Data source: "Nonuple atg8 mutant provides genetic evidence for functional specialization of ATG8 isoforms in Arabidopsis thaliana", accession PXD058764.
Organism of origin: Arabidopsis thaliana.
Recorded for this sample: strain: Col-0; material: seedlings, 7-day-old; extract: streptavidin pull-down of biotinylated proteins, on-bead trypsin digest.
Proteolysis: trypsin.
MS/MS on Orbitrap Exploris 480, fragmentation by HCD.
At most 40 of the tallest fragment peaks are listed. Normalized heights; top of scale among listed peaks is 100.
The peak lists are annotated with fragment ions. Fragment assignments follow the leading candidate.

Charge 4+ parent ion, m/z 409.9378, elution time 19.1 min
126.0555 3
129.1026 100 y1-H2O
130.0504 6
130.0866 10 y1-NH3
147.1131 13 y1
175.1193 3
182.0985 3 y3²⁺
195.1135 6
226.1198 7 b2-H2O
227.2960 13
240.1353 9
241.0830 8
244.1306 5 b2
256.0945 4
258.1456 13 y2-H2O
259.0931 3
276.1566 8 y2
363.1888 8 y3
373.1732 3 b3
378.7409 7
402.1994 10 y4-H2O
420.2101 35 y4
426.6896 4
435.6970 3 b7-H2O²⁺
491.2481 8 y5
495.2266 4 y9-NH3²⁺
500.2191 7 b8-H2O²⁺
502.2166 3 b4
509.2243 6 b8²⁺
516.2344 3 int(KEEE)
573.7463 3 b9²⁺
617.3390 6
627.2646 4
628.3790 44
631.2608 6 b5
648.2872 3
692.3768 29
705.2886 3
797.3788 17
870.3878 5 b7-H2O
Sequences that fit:
1. DKEEEKEEEAGSEK - 0.90
Mods: none | Theoretical neutral mass: 1635.7112 Da | Precursor mass error: +6.7 ppm | Share of listed intensity explained: 61% | Bonds covered: 10 of 13 | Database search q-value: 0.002